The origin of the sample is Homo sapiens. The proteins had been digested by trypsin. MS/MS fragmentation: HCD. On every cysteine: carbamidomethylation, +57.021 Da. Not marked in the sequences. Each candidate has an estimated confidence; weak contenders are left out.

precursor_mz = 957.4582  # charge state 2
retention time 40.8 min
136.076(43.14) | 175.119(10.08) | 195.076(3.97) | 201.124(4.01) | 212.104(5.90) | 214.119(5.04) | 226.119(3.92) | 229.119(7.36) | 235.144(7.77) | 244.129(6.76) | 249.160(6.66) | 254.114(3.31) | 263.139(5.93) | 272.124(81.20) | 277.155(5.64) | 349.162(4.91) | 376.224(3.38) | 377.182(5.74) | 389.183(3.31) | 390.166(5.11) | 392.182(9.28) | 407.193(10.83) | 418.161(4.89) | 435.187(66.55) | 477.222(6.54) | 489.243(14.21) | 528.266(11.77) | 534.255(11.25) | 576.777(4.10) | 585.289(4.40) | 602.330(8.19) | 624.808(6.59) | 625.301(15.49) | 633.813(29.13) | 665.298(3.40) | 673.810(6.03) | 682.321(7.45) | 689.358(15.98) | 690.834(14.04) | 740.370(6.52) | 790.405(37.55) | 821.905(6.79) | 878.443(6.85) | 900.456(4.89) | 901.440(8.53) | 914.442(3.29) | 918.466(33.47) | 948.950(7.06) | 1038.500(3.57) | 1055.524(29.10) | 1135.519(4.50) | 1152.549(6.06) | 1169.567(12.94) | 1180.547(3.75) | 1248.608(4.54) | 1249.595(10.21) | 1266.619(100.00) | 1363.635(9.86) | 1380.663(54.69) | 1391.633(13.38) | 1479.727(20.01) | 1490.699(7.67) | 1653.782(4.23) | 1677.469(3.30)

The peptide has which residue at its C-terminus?
The residue is arginine (R).

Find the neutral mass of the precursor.
Multiplying (m/z − 1.00728) by 2 gives a neutral mass of 1912.902 Da.

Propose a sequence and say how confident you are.
[+43.0058]-DLYVNPNHQTSLGQER
Assignment confidence: 99%
Close rivals: -

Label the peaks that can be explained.
1266.62 y11 | 272.12 b2 | 435.19 b3 | 1380.66 y12 | 136.08 immonium Y | 790.41 y7 | 918.47 y8 | 633.81 y11(2+) | 1055.52 y9 | 1479.73 y13 | 689.36 y6 | 625.30 y11-17(2+) | 489.24 y4 | 690.83 y12(2+) | 1169.57 y10 | 528.27 y9(2+) | 534.26 b4 | 407.19 a3 | 1249.60 y11-17 | 175.12 y1 | 1363.64 y12-17 | 901.44 y8-17 | 602.33 y5 | 235.14 YV-28 internal | 682.32 y12-17(2+) | 948.95 prec-17(2+) | 878.44 y15(2+) | 821.91 y14(2+) | 244.13 a2 | 249.16 LY-28 internal | 624.81 y11-18(2+) | 477.22 PNHQ internal | 740.37 y13(2+) | 1152.55 y10-17 | 263.14 YV internal | 212.10 NP internal | 377.18 YVN internal | 277.16 LY internal | 214.12 VN internal | 349.16 PNH internal | 900.46 y8-18 | 1248.61 y11-18 | 585.29 y10(2+) | 576.78 y10-17(2+) | 201.12 SL internal | 1038.50 y9-17 | 665.30 PNHQTS internal | 376.22 LYV internal | 254.11 b2-18

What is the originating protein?
Brefeldin A-inhibited guanine nucleotide-exchange protein 2 (ARFGEF2, Q9Y6D5), residues 580 to 595.

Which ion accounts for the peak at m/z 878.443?
m/z 878.443 corresponds to y15(2+), i.e. the last 15 residues (LYVNPNHQTSLGQER), charge 2+.

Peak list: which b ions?
b2, b3 and b4.